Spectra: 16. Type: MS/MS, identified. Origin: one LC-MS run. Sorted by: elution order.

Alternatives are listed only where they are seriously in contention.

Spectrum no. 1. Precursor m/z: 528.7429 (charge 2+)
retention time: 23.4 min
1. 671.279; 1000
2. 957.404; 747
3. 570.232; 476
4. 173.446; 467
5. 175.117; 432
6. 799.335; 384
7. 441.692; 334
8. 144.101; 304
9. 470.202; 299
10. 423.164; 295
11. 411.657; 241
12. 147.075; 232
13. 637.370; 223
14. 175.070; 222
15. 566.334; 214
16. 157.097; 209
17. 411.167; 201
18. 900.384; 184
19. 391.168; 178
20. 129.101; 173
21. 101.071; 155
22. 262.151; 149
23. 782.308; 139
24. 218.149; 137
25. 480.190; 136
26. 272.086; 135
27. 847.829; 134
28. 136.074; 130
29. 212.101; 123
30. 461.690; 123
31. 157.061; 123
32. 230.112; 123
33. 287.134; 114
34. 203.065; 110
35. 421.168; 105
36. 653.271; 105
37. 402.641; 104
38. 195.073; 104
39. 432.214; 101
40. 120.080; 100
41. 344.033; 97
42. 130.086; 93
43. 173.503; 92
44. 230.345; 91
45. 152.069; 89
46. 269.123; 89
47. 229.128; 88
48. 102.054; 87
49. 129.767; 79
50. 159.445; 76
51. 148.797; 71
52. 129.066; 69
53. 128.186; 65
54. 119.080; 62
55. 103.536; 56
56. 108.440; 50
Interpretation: VGTQTFC[+58.0055]SR
Probability: 0.90
Protein's organism: Mus musculus
Fragment annotation: y5 671.279, y8 957.404, y4 570.232, y1 175.117, y6 799.335, y7-H2O++ 441.692, y8-H2O++ 470.202, y3 423.164, b2 157.097, y7 900.384, y6-H2O++ 391.168, a2 129.101, immonium Q 101.071, y2 262.151, y6-NH3 782.308, internal TQ-H2O 212.101, internal TQ 230.112, internal GTQ 287.134, y5-H2O 653.271, immonium F 120.080, internal GTQ-H2O 269.123

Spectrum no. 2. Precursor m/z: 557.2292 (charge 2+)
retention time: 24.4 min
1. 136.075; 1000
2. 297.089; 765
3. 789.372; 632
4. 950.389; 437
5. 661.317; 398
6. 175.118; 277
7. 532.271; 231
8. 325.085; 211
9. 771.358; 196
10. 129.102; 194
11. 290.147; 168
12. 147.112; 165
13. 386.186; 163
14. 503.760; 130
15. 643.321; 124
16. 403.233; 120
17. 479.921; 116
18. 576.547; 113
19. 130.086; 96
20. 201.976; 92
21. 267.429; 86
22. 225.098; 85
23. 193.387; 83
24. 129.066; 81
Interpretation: YC[+58.0055]QEELDR
Probability: 0.90
Fragment annotation: immonium Y 136.075, a2 297.089, y6 789.372, y7 950.389, y5 661.317, y1 175.118, y4 532.271, b2 325.085, y6-H2O 771.358, y2 290.147, y6-H2O++ 386.186, y3 403.233

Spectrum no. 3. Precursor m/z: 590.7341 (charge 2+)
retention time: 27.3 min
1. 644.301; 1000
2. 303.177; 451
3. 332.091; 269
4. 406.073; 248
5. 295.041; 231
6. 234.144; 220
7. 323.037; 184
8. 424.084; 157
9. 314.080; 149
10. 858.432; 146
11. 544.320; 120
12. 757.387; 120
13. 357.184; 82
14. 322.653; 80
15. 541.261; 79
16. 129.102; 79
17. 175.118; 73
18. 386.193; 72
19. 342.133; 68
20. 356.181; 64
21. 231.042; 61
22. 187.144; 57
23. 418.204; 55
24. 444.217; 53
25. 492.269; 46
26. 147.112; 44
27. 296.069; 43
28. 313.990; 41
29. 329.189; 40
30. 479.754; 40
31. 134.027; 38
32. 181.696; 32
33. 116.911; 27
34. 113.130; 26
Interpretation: C[+58.0055]C[+58.0055]TLPEDQR
Probability: 0.90
Protein's organism: Mus musculus
Fragment annotation: y5 644.301, y2 303.177, b3-H2O 406.073, a2 295.041, b2 323.037, b3 424.084, y7 858.432, y6 757.387, y5++ 322.653, y1 175.118, y3 418.204, a1 134.027

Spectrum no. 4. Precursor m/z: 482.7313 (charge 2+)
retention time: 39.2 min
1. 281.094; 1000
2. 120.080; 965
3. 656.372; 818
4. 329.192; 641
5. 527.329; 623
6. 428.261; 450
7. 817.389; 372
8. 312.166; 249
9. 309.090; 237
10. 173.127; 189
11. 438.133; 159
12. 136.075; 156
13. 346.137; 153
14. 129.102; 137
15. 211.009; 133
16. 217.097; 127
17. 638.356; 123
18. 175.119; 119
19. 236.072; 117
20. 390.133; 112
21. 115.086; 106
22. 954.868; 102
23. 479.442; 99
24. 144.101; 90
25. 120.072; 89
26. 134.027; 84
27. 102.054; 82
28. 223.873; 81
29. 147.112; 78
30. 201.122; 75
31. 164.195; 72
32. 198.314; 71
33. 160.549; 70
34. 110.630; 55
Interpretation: FC[+58.0055]EVVPGR
Probability: 0.90
Protein's organism: Mus musculus
Fragment annotation: a2 281.094, immonium F 120.080, y6 656.372, y3 329.192, y5 527.329, y4 428.261, y7 817.389, y3-NH3 312.166, b2 309.090, b3 438.133, y6-H2O 638.356, y1 175.119, internal C[+58.0055]EV 390.133, immonium E 102.054

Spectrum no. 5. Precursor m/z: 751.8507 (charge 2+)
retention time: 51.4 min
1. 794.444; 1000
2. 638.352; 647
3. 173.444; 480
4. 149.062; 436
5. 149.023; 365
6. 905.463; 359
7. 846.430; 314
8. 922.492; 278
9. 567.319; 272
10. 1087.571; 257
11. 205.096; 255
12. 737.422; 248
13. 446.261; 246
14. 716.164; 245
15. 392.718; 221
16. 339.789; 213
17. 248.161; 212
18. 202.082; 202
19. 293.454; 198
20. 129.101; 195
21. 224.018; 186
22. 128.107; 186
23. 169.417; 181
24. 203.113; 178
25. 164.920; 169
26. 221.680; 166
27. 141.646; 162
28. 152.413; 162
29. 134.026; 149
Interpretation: FGSC[+58.0055]QQGVAATFTK
Probability: 0.90
Protein's organism: Mus musculus
Fragment annotation: y8 794.444, y6 638.352, y9-NH3 905.463, y9 922.492, y5 567.319, b2 205.096, y7 737.422, y2 248.161, y1-H2O 129.101

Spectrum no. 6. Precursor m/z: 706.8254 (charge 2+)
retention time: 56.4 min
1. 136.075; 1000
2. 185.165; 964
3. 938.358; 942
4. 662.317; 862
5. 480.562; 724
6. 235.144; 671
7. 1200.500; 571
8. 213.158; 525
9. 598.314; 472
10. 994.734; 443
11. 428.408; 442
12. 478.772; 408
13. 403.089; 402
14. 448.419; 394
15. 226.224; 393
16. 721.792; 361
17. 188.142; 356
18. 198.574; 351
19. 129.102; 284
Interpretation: LVYVC[+58.0055]DPVM[+15.9949]GDK
Probability: 0.90
Protein's organism: Mus musculus
Fragment annotation: immonium Y 136.075, a2 185.165, y8 938.358, y6 662.317, y10 1200.500, b2 213.158, y1-H2O 129.102

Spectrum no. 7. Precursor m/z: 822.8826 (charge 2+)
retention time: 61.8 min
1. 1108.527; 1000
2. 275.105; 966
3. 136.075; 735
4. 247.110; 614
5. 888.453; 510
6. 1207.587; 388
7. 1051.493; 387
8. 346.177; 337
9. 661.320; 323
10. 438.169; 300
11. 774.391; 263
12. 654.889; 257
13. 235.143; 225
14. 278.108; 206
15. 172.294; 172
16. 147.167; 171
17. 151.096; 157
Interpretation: LC[+58.0055]YVGYNIEQEQK
Probability: 0.90
Fragment annotation: y9 1108.527, b2 275.105, immonium Y 136.075, a2 247.110, y7 888.453, y10 1207.587, y8 1051.493, y5 661.320, b3 438.169, y6 774.391

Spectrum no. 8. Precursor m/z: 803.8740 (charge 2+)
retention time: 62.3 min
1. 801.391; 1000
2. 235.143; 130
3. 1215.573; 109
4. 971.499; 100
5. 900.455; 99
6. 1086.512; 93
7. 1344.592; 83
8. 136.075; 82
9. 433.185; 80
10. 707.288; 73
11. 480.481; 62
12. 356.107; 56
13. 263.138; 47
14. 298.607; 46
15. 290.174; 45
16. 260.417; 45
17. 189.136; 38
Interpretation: VYEEDAVPGLTPC[+58.0055]R
Probability: 0.90
Protein's organism: Mus musculus
Fragment annotation: y7 801.391, a2 235.143, y11 1215.573, y9 971.499, y8 900.455, y10 1086.512, y12 1344.592, immonium Y 136.075, y3 433.185, b6 707.288, b2 263.138

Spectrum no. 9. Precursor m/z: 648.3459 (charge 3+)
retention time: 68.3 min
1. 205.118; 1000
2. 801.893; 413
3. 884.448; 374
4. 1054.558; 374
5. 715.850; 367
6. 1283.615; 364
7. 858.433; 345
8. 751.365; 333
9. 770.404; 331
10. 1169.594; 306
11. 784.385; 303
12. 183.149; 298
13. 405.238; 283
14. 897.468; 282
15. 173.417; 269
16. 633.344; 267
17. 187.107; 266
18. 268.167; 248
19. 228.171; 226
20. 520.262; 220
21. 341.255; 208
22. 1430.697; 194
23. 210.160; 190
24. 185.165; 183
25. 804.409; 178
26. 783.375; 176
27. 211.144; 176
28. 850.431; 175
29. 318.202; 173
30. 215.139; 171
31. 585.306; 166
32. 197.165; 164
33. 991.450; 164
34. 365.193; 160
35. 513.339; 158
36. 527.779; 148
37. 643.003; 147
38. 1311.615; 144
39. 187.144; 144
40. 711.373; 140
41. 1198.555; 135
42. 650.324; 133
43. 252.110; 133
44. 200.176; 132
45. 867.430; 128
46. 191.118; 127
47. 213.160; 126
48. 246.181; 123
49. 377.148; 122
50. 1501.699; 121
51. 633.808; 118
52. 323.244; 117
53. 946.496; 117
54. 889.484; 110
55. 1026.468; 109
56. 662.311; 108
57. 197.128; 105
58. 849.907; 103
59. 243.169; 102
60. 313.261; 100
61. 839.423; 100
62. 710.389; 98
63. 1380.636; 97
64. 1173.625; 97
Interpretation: KVITAFNDDLNHLDSLK
Probability: 0.90
Mass error: -0.1 ppm; Protein's organism: Mus musculus
Fragment annotation: y14++ 801.893, y9 1054.558, y12++ 715.850, y11 1283.615, y15++ 858.433, y13++ 751.365, y10 1169.594, b2 228.171, b3 341.255, y12 1430.697, b2-H2O 210.160, b2-NH3 211.144, internal LNH 365.193, b5 513.339, y9++ 527.779, a2 200.176, internal FND 377.148, y13 1501.699, y11-NH3++ 633.808, b3-H2O 323.244, b8 889.484, y15-NH3++ 849.907, y2-NH3 243.169, a3 313.261

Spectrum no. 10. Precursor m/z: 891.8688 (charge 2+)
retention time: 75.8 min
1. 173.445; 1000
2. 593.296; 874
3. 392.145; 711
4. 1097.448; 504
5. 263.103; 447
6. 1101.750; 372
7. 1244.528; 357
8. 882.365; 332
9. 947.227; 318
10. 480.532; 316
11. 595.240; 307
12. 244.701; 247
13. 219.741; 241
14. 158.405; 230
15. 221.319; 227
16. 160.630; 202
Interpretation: FDEFFSQGC[+58.0055]APGYEK
Probability: 0.90
Fragment annotation: y5 593.296, b3 392.145, y10 1097.448, b2 263.103, y11 1244.528, y8 882.365

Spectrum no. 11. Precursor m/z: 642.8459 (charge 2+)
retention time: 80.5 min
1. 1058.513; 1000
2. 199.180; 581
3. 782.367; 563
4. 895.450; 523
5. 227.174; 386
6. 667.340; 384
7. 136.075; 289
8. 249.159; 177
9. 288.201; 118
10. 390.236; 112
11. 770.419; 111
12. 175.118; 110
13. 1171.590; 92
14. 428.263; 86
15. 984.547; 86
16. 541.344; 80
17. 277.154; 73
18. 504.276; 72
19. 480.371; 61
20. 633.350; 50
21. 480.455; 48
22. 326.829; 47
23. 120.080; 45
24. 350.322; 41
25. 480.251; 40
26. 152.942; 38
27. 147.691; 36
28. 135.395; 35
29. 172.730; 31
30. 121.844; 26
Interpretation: ILYLDYSEIR
Probability: 0.99
Mass error: +0.9 ppm; Protein's organism: Mus musculus
Fragment annotation: y8 1058.513, a2 199.180, y6 782.367, y7 895.450, b2 227.174, y5 667.340, immonium Y 136.075, internal LY-CO 249.159, y2 288.201, b3 390.236, y1 175.118, y9 1171.590, internal LY 277.154, y4 504.276

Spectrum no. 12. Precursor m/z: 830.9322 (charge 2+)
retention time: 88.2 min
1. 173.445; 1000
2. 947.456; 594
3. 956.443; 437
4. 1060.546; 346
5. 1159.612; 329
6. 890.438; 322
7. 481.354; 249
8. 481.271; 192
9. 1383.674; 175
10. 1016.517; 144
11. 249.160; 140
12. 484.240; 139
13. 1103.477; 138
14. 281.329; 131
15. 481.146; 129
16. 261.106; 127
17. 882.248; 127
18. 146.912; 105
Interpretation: SVTDVVIGPLC[+58.0055]TSVGR
Probability: 0.90
Protein's organism: Mus musculus
Fragment annotation: y9 947.456, y10 1060.546, y11 1159.612, y8 890.438, b5-H2O 484.240

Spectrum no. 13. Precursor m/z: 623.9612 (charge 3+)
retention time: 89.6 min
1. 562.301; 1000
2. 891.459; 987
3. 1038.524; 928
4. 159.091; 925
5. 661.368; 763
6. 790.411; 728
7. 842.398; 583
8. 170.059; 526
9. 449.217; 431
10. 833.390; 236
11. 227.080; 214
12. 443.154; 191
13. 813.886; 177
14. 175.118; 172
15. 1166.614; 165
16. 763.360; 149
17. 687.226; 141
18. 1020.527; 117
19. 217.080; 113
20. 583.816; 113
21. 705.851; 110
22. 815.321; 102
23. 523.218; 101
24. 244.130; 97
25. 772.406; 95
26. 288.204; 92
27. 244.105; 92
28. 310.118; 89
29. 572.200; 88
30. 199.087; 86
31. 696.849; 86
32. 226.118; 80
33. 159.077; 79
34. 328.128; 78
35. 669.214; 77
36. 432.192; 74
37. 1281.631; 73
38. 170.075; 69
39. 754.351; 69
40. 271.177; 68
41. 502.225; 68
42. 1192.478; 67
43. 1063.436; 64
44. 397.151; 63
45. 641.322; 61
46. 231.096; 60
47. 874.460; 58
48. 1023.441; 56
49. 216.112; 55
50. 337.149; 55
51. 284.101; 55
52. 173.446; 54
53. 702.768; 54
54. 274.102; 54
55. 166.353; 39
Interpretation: WGTDEDKFTEVLC[+58.0055]LR
Probability: 0.90
Protein's organism: Mus musculus
Fragment annotation: y4 562.301, y7 891.459, y8 1038.524, immonium W 159.091, y5 661.368, y6 790.411, y14++ 842.398, y3 449.217, y14-H2O++ 833.390, y13++ 813.886, y1 175.118, y9 1166.614, y12++ 763.360, y8-H2O 1020.527, internal TD 217.080, y9++ 583.816, y11++ 705.851, b7-NH3 815.321, internal DK 244.130, y6-H2O 772.406, y2 288.204, b2 244.105, y11-H2O++ 696.849, internal GT 159.077, y3-NH3 432.192, y10 1281.631, y12-H2O++ 754.351, y2-NH3 271.177, b10-NH3 1192.478, b9-NH3 1063.436, y10++ 641.322, internal TE 231.096, a2 216.112, internal GTD 274.102

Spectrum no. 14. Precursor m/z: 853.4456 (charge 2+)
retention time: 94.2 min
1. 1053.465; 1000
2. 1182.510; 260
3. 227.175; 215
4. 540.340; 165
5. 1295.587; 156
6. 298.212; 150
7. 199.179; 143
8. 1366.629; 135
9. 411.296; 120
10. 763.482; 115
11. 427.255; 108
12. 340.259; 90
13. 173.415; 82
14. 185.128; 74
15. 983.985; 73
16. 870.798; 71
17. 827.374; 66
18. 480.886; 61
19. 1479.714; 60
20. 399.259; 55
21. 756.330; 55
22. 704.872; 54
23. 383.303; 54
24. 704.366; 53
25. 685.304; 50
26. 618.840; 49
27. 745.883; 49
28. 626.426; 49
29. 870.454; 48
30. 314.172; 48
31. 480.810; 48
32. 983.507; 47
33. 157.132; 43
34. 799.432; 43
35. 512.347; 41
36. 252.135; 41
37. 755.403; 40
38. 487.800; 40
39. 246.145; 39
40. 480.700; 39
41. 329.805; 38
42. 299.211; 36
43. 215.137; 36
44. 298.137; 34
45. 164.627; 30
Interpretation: LLIALEPEAASVYC[+58.0055]R
Probability: 0.90
Protein's organism: Mus musculus
Fragment annotation: y9 1053.465, y10 1182.510, b2 227.175, y11 1295.587, internal LIA 298.212, a2 199.179, y12 1366.629, b4 411.296, internal IALE 427.255, b3 340.259, internal IA 185.128, y7 827.374, y13 1479.714, y6 756.330, a4 383.303, y5 685.304, internal ALE 314.172, internal IA-CO 157.132, internal PEA 298.137

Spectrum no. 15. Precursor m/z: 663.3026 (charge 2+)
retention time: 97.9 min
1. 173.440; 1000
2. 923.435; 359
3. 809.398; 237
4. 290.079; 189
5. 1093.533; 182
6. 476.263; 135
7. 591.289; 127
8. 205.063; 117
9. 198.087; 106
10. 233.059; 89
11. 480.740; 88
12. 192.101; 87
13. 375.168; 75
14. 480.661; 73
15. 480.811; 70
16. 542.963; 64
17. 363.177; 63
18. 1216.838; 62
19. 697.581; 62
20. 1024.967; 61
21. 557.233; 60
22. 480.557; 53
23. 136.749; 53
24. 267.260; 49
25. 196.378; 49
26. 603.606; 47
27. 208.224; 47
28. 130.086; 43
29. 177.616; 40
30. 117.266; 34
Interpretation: AC[+58.0055]GLNFADLMGR
Probability: 0.90
Protein's organism: Mus musculus
Fragment annotation: y8 923.435, y7 809.398, b3 290.079, y10 1093.533, y4 476.263, y5 591.289, a2 205.063, b2 233.059, y3 363.177

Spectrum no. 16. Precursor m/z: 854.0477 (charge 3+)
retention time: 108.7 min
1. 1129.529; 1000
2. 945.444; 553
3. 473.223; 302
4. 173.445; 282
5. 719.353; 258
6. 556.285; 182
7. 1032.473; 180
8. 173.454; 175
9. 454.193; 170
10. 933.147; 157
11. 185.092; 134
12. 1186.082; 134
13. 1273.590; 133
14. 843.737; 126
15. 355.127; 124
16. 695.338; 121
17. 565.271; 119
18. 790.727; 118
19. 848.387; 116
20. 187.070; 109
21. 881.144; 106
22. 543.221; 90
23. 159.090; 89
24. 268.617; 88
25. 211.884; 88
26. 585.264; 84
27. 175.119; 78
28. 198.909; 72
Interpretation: EGDAVQLLC[+58.0055]QGDGSPSPEYSFFR
Probability: 0.90
Protein's organism: Mus musculus
Fragment annotation: y9 1129.529, y7 945.444, y7++ 473.223, y5 719.353, y4 556.285, y8 1032.473, b5-H2O 454.193, internal SP 185.092, y11 1273.590, b4-H2O 355.127, b7-H2O 695.338, y9++ 565.271, y6 848.387, b2 187.070, y1 175.119

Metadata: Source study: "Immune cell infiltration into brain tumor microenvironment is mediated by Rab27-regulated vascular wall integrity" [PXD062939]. The sample originates from Mus musculus. Recorded for this sample: genotype: Rab27a/b double heterozygous; time: 3 months of age. Protease used: trypsin. Note that the instrument was Orbitrap Fusion.